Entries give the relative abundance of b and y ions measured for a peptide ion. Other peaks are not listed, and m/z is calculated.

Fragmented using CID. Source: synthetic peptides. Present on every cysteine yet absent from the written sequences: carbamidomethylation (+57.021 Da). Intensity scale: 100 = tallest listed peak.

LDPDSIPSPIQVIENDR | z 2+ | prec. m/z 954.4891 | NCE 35
528.230 2 "b_5"
533.231 3 "y_4"
634.336 2 "y_11 2+"
641.314 36 "b_6"
646.315 3 "y_5"
690.878 1 "y_12 2+"
734.394 1 "y_13 2+"
738.367 2 "b_7"
745.384 3 "y_6"
825.399 2 "b_8"
840.434 40 "y_15 2+"
873.442 3 "y_7"
897.947 2 "y_16 2+"
922.452 13 "b_9"
1035.536 2 "b_10"
1083.579 4 "y_9"
1163.594 2 "b_11"
1170.611 3 "y_10"
1262.663 3 "b_12"
1267.664 100 "y_11"
1375.747 4 "b_13"
1380.748 5 "y_12"
1467.780 2 "y_13"
1504.789 2 "b_14"
1733.859 1 "b_16"

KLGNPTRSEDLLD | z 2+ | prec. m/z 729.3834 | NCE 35
413.251 1 "b_4"
427.746 1 "b_8 2+"
492.267 2 "b_9 2+"
523.262 2 "y_9 2+"
549.781 27 "b_10 2+"
604.282 3 "y_5"
606.323 24 "b_11 2+"
611.351 2 "b_6"
662.865 100 "b_12 2+"
665.336 3 "y_12 2+"
691.314 4 "y_6"
767.452 3 "b_7"
948.463 1 "y_8"
983.527 3 "b_9"
1045.516 16 "y_9"
1098.554 6 "b_10"
1159.559 3 "y_10"
1211.638 3 "b_11"
1216.580 12 "y_11"
1329.664 5 "y_12"

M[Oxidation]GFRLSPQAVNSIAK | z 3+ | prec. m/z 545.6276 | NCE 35
218.150 2 "y_2"
254.620 1 "b_4 2+"
311.163 2 "b_5 2+"
316.192 5 "y_6 2+"
331.234 4 "y_3"
351.711 2 "y_7 2+"
352.133 2 "b_3"
354.679 12 "b_6 2+"
403.205 7 "b_7 2+"
415.740 3 "y_8 2+"
418.266 5 "y_4"
464.267 100 "y_9 2+"
467.234 33 "b_8 2+"
502.753 72 "b_9 2+"
507.783 10 "y_10 2+"
508.234 9 "b_4"
532.309 20 "y_5"
552.287 7 "b_10 2+"
564.325 2 "y_11 2+"
609.308 5 "b_11 2+"
621.318 8 "b_5"
631.377 37 "y_6"
642.375 9 "y_12 2+"
652.824 7 "b_12 2+"
702.414 48 "y_7"
708.350 55 "b_6"
709.366 48 "b_13 2+"
715.909 8 "y_13 2+"
744.885 23 "b_14 2+"
830.473 10 "y_8"
927.526 11 "y_9"
933.461 3 "b_8"
1004.498 3 "b_9"

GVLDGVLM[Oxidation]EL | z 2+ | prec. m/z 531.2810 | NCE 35
261.145 6 "y_2"
270.181 6 "b_3"
385.208 9 "b_4"
408.180 23 "y_3"
442.230 6 "b_5"
521.264 100 "y_4"
541.298 51 "b_6"
620.332 4 "y_5"
654.382 14 "b_7"
677.354 6 "y_6"
792.381 12 "y_7"
801.417 14 "b_8"
905.465 3 "y_8"
930.460 14 "b_9"

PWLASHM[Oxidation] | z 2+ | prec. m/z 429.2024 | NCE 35
166.053 12 "y_1"
284.139 69 "b_2"
303.112 7 "y_2"
346.679 10 "b_6 2+"
380.676 3 "y_6 2+"
390.144 11 "y_3"
397.223 81 "b_3"
461.181 30 "y_4"
468.261 5 "b_4"
555.293 2 "b_5"
574.265 100 "y_5"
692.352 11 "b_6"
760.345 15 "y_6"

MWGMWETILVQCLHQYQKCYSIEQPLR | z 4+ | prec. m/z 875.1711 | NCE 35
318.127 3 "b_2"
375.149 3 "b_3"
506.189 1 "b_4"
513.314 1 "y_4"
642.357 2 "y_5"
647.335 1 "y_10 2+"
692.268 1 "b_5"
751.030 1 "y_17 3+"
784.053 5 "y_18 3+"
821.311 3 "b_6"
821.747 6 "y_19 3+"
831.716 1 "b_19 3+"
842.473 7 "y_7"
856.925 4 "y_13 2+"
859.442 4 "y_20 3+"
893.417 6 "b_14 2+"
925.454 2 "y_14 2+"
936.139 15 "y_22 3+"
998.165 17 "y_23 3+"
1005.536 1 "y_8"
1035.443 1 "b_8"
1041.845 7 "y_24 3+"
1060.852 100 "y_25 3+"
1062.012 45 "y_16 2+"
1122.879 22 "y_26 3+"
1126.041 4 "y_17 2+"
1175.575 3 "y_18 2+"
1232.117 3 "y_19 2+"

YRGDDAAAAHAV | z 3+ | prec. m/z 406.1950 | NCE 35
234.632 23 "y_5 2+"
270.150 43 "y_6 2+"
304.127 2 "b_5 2+"
305.669 3 "y_7 2+"
326.182 14 "y_3"
339.646 41 "b_6 2+"
375.164 98 "b_7 2+"
397.219 61 "y_4"
410.683 3 "b_8 2+"
446.201 3 "b_9 2+"
468.257 100 "y_5"
492.220 5 "b_4"
514.731 2 "b_10 2+"
539.294 35 "y_6"
550.249 5 "b_11 2+"
607.247 7 "b_5"
678.284 34 "b_6"
749.321 16 "b_7"

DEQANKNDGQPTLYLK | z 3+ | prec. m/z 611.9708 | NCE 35
245.077 5 "b_2"
260.197 1 "y_2"
367.726 42 "y_6 2+"
373.135 5 "b_3"
423.260 3 "y_3"
431.755 2 "y_7 2+"
444.173 5 "b_4"
458.194 5 "b_8 2+"
460.266 2 "y_8 2+"
486.704 7 "b_9 2+"
536.344 4 "y_4"
550.734 44 "b_10 2+"
558.215 5 "b_5"
574.801 3 "y_10 2+"
637.392 3 "y_5"
638.848 3 "y_11 2+"
686.310 4 "b_6"
695.870 10 "y_12 2+"
706.326 2 "b_13 2+"
731.388 14 "y_13 2+"
734.445 100 "y_6"
787.858 8 "b_14 2+"
795.418 13 "y_14 2+"
800.353 2 "b_7"
844.400 4 "b_15 2+"
862.503 3 "y_7"
915.380 3 "b_8"
919.525 2 "y_8"
972.402 4 "b_9"
1100.460 12 "b_10"

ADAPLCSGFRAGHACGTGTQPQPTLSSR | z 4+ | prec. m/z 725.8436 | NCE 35
330.687 3 "y_6 2+"
443.243 33 "y_8 2+"
462.267 1 "y_4"
507.272 1 "y_9 2+"
563.315 1 "y_5"
609.292 1 "y_18 3+"
629.946 6 "b_19 3+"
636.831 1 "y_12 2+"
660.367 61 "y_6"
661.326 26 "y_19 3+"
665.341 2 "y_13 2+"
670.812 2 "b_13 2+"
672.632 20 "b_20 3+"
704.983 7 "b_21 3+"
706.330 3 "b_14 2+"
710.348 6 "y_20 3+"
715.308 2 "b_7"
747.669 9 "b_22 3+"
786.346 1 "b_15 2+"
788.426 2 "y_7"
811.710 2 "y_23 3+"
851.397 2 "b_25 3+"
865.380 2 "b_17 2+"
880.408 5 "b_26 3+"
881.755 5 "y_25 3+"
885.479 22 "y_8"
893.891 3 "b_18 2+"
944.415 6 "b_19 2+"
1008.444 100 "b_20 2+"
1121.000 6 "b_22 2+"

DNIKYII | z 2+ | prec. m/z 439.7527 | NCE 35
132.102 15 "y_1"
230.077 18 "b_2"
245.186 3 "y_2"
343.161 11 "b_3"
374.205 7 "b_6 2+"
382.239 1 "y_6 2+"
408.249 6 "y_3"
471.256 1 "b_4"
536.344 28 "y_4"
634.320 10 "b_5"
649.428 24 "y_5"
747.404 100 "b_6"

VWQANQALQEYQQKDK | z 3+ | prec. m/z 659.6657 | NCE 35
286.155 9 "b_2"
414.214 3 "b_3"
485.251 1 "b_4"
625.822 2 "y_10 2+"
689.852 1 "y_11 2+"
746.873 7 "y_12 2+"
782.392 35 "y_13 2+"
846.421 100 "y_14 2+"
939.461 5 "y_15 2+"

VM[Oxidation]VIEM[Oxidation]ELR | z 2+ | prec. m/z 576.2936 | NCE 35
175.119 3 "y_1"
247.111 32 "b_2"
282.644 3 "y_4 2+"
288.203 8 "y_2"
346.180 28 "b_3"
347.165 4 "y_5 2+"
417.246 3 "y_3"
453.242 2 "y_7 2+"
459.264 16 "b_4"
526.759 22 "y_8 2+"
564.281 11 "y_4"
588.306 3 "b_5"
693.324 43 "y_5"
735.342 2 "b_6"
806.408 59 "y_6"
864.384 7 "b_7"
905.476 100 "y_7"
977.468 8 "b_8"